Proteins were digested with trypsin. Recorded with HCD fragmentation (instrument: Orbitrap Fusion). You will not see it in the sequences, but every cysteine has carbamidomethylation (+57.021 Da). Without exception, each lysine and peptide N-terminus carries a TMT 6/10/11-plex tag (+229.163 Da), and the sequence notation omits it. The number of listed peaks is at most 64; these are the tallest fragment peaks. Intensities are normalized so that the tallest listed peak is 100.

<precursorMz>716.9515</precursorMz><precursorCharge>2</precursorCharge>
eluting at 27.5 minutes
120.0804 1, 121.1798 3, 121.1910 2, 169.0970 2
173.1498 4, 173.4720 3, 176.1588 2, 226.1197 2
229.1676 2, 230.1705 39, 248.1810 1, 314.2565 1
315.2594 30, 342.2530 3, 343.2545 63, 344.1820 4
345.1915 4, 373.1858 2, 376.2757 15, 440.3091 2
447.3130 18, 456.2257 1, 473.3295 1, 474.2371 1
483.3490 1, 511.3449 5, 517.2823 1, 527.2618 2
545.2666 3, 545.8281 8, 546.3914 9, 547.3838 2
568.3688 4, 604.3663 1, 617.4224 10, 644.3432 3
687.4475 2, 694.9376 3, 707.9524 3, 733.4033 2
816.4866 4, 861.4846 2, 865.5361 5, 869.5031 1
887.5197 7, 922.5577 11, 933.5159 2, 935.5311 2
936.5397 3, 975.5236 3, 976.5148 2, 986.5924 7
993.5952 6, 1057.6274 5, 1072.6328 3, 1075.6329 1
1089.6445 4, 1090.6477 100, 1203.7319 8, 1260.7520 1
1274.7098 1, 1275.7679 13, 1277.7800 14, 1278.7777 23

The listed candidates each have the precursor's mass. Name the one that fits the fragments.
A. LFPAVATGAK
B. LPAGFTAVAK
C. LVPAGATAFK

B.

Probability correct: 0.99
Peak assignments: 120.08 (imm(F)) | 169.10 (PA internal) | 226.12 (PAG internal) | 230.17 (whole tag) | 315.26 (a1) | 343.25 (b1) | 373.19 (PAGF internal) | 376.28 (y1) | 440.31 (b2) | 447.31 (y2) | 474.24 (PAGFT internal) | 483.35 (a3) | 511.34 (b3) | 545.83 (y9++) | 568.37 (b4) | 617.42 (y4) | 707.95 (precursor-H2O++) | 816.49 (b6) | 865.54 (y6) | 869.50 (b7-H2O) | 887.52 (b7) | 922.56 (y7) | 986.59 (b8) | 993.60 (y8) | 1057.63 (b9) | 1072.63 (y9-H2O) | 1090.65 (y9)